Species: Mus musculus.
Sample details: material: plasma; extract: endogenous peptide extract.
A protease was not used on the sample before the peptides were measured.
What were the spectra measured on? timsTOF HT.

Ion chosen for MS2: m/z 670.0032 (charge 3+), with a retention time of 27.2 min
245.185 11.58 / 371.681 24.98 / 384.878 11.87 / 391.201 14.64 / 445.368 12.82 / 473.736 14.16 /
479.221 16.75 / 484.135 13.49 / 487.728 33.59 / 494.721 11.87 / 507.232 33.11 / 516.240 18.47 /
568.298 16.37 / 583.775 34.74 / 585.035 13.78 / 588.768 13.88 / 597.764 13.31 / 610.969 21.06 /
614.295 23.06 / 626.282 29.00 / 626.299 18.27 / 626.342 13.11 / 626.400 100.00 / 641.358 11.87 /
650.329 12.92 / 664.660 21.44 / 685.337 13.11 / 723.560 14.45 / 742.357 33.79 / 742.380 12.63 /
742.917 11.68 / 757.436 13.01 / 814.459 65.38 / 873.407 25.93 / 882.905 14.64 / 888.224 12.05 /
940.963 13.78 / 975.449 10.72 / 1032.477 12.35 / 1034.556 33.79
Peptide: NRGASQAGMTGYGMPRQIL
Chance of being right: 99%
Mods: none; Formula: C83H138N28O26S2; Mass error: +4.9 ppm; Intensity explained: 61%; Bonds covered: 10 of 18; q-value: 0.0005; Taxon: Mus musculus; Neutral mass: 2006.988 Da; Order not fixed by the main ion series: N1-Q6, P15-Q17
Fragment annotation: y5 = 626.400 | y7 = 814.459 | b8 = 742.357 | y9 = 1034.556 | b10++ = 487.728 | b11-H2O++ = 507.232 | b13++ = 626.282 | b9 = 873.407 | b8++ = 371.681 | b6 = 614.295 | b11++ = 516.240 | b10-NH3++ = 479.221 | y10++ = 568.298 | b12-H2O++ = 588.768 | b12++ = 597.764 | b7 = 685.337 | y6 = 757.436 | y2 = 245.185